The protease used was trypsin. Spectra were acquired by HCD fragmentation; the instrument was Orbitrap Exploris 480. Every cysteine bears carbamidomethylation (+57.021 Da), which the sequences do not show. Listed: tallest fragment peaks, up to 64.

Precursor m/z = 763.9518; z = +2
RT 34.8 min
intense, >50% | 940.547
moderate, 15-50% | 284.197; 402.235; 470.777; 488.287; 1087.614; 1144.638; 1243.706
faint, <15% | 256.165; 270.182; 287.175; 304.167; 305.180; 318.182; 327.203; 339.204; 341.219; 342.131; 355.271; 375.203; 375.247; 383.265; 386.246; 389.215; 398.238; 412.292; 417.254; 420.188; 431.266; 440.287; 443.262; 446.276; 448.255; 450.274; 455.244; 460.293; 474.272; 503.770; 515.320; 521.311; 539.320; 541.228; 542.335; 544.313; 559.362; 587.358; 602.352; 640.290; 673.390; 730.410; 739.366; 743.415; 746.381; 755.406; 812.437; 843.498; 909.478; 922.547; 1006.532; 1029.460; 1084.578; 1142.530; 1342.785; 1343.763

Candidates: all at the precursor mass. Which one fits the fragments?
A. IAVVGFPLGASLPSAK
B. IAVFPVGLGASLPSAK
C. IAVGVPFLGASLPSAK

A, which is IAVVGFPLGASLPSAK.

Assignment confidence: near certain
Peak identities: int(VVG) = 256.165; int(AVV) = 270.182; b3 = 284.197; y3-18 = 287.175; int(VGF) = 304.167; y3 = 305.180; int(AVVG) = 327.203; int(PLGA) = 339.204; a4 = 355.271; b4 = 383.265; y4 = 402.235; a5 = 412.292; b5 = 440.287; y10^2 = 470.777; y5 = 515.320; int(PLGASL) = 539.320; y11^2 = 544.313; a6 = 559.362; b6 = 587.358; y6 = 602.352; y7 = 673.390; y8 = 730.410; y9 = 843.498; y10 = 940.547; y11 = 1087.614; y12 = 1144.638; y13 = 1243.706; y14 = 1342.785